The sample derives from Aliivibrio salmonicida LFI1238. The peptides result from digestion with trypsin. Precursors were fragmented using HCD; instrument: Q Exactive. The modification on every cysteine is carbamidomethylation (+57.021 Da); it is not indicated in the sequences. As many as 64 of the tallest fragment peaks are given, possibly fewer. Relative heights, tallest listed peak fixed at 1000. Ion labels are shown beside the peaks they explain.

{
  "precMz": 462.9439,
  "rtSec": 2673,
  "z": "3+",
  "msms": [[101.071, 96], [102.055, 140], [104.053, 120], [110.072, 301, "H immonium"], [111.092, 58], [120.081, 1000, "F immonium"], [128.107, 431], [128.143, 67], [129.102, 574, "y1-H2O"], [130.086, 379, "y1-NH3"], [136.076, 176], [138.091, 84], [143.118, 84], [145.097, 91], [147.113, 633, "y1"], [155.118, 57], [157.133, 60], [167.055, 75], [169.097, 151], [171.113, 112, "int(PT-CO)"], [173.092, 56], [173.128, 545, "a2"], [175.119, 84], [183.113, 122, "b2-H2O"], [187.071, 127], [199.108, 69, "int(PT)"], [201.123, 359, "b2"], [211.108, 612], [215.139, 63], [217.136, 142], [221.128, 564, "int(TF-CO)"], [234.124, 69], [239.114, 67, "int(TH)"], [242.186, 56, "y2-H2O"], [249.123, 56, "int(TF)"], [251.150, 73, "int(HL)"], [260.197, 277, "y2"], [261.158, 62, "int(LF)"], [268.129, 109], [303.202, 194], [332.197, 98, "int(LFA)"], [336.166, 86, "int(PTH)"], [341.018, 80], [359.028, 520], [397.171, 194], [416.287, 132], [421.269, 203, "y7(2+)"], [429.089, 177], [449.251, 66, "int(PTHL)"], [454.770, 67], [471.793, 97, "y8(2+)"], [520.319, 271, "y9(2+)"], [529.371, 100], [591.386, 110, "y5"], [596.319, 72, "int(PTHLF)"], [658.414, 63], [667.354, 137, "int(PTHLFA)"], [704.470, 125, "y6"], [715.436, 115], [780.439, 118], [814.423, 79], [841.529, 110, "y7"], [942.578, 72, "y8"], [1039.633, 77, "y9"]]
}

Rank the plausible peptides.
* VTFPTHLFAILK: 99%

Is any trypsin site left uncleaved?
There are none.

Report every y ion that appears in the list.
y1, y2, y5, y6, y7, y8 and y9.

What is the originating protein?
Exported NAD-or NADP-dependent oxidoreductase (VSAL_I0805, B6EHJ0), residues 248 to 259.